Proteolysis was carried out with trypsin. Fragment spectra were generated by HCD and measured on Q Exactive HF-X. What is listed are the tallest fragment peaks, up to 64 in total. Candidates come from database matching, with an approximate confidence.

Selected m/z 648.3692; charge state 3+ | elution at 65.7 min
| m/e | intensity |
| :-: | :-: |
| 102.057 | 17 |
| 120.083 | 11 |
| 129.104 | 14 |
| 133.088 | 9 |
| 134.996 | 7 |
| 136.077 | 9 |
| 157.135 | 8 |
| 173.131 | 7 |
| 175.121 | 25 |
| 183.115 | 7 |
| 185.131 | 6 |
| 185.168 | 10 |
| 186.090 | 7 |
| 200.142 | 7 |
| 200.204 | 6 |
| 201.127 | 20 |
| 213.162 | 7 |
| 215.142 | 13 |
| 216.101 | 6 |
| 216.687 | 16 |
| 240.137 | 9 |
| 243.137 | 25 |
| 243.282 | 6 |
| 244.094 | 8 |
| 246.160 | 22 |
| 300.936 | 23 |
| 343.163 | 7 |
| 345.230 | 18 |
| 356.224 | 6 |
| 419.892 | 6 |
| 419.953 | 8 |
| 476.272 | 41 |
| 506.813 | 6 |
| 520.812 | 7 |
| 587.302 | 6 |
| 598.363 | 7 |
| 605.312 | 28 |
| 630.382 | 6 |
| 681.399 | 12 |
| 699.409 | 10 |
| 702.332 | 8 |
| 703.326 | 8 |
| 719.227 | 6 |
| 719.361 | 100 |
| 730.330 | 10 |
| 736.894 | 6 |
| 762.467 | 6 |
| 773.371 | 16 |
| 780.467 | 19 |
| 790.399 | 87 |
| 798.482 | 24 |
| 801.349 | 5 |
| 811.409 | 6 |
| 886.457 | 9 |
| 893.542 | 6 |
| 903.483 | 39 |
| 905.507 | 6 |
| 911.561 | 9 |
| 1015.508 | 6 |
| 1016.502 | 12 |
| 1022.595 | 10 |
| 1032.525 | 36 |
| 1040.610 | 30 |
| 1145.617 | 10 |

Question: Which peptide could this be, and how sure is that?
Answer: EKNLLTVLELANEMVAR
Chance of being right: 99%
Competing matches: none found

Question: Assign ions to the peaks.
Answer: 719.361 = y6 | 790.399 = y7 | 476.272 = y4 | 903.483 = y8 | 1032.525 = y9 | 1040.610 = b9 | 605.312 = y5 | 175.121 = y1 | 243.137 = internal-LE | 798.482 = b7 | 246.160 = y2 | 201.127 = internal-TV | 780.467 = b7-H2O | 345.230 = y3 | 102.057 = a1 | 773.371 = y7-NH3 | 215.142 = internal-LT | 681.399 = b6-H2O | 1145.617 = y10 | 1022.595 = b9-H2O | 185.168 = internal-VL-CO | 699.409 = b6 | 240.137 = b2-H2O | 886.457 = y8-NH3 | 911.561 = b8 | 244.094 = internal-NE | 702.332 = y6-NH3 | 157.135 = internal-LA-CO | 598.363 = b5 | 183.115 = internal-TV-H2O | 186.090 = internal-AN | 173.131 = internal-TV-CO | 520.812 = b9(2+) | 213.162 = internal-VL | 216.101 = internal-NE-CO | 356.224 = internal-LEL | 185.131 = internal-LA | 1015.508 = y9-NH3 | 587.302 = y5-H2O